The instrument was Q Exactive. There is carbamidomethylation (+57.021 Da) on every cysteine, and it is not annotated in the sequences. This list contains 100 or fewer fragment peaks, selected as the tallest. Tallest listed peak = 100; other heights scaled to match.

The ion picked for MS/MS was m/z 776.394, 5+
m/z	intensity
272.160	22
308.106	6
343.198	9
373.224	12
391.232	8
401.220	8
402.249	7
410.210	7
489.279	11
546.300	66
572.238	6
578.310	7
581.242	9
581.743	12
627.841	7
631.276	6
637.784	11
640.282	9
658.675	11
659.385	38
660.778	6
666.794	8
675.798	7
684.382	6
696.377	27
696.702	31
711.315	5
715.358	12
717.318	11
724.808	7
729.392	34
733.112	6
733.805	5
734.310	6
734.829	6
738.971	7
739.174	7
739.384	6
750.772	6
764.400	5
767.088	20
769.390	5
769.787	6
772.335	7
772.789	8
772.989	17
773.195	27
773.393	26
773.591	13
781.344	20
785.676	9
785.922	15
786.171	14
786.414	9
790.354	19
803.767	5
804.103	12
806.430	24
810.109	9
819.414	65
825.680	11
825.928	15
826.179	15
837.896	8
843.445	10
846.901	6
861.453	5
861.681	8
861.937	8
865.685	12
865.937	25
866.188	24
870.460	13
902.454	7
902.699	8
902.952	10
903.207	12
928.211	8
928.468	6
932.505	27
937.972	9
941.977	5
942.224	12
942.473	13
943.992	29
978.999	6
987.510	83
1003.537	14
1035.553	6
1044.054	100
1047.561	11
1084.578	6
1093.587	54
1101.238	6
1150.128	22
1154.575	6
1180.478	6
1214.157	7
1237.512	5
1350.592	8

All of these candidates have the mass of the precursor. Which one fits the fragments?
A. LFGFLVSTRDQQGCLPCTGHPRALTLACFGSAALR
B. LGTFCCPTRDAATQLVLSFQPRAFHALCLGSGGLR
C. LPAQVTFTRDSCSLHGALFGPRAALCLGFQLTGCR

Pick B, LGTFCCPTRDAATQLVLSFQPRAFHALCLGSGGLR. b and y ions matched in the spectrum: 2 for A, 26 for B and 0 for C.

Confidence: 99%
Annotated peaks: 402.25: y4, 489.28: y5, 546.30: y6, 659.39: y7, 819.41: y8, 410.21: y8 2+, 932.51: y9, 1003.54: y10, 806.43: y15 2+, 870.46: y16 2+, 943.99: y17 2+, 987.51: y18 2+, 658.68: y18 3+, 1044.05: y19 2+, 696.38: y19 3+, 1093.59: y20 2+, 729.39: y20 3+, 1150.13: y21 2+, 767.09: y21 3+, 1214.16: y22 2+, 272.16: b3, 640.28: b11 2+, 1350.59: b12, 675.80: b12 2+, 790.35: b14 2+, 846.90: b15 2+, 861.45: y16-H2O 2+, 979.00: y18-NH3 2+, 1084.58: y20-H2O 2+, 401.22: b4-H2O, 631.28: b11-H2O 2+, 666.79: b12-H2O 2+, 717.32: b13-H2O 2+, 781.34: b14-H2O 2+, 837.90: b15-H2O 2+, 772.79: precursor-H2O 5+, 772.99: precursor-NH3 5+, 308.11: int. FC, 343.20: int. TQL, 696.70: y19 3+ 13C, 773.20: precursor-NH3 5+ 13C, 773.39: precursor-NH3 5+ 13C2, 773.59: precursor-NH3 5+ 13C3